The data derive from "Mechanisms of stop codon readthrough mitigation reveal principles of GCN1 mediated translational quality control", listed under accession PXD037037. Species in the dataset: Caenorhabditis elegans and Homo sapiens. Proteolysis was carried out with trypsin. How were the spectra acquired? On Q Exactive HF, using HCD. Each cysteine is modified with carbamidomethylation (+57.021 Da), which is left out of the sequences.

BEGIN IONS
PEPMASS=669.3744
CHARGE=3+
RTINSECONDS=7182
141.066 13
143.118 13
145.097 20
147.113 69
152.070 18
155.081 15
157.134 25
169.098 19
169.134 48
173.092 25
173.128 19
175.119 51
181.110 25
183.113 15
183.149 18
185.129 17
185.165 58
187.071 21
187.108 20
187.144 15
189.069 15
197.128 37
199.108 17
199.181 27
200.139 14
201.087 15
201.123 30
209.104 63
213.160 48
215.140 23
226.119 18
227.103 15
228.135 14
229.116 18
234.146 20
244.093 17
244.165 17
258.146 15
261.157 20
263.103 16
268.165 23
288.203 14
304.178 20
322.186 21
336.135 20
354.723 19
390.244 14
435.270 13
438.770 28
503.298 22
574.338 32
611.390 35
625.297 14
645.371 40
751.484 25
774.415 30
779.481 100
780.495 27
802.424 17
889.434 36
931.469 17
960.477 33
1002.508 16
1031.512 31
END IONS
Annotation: 175.119: y1 +R; 288.203: y2 +I; 503.298: y4 +SQ; 574.338: y5 +A; 645.371: y6 +A; 774.415: y7 +E; 889.434: y8 +D; 960.477: y9 +A; 1031.512: y10 +A; 611.390: b5; 354.723: b6^2+ +P; 779.481: b7 +A; 390.244: b7^2+; 438.770: b8^2+ +P; 751.484: a7; 268.165: int. APV
ID: LRDILPAPVAADEAASQIR, probability 99%
Explained intensity: 33% | Bond coverage: 13 of 18 | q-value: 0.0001 | Protein's organism: Caenorhabditis elegans | Residues whose order the peaks leave open: L1-L5, S16-Q17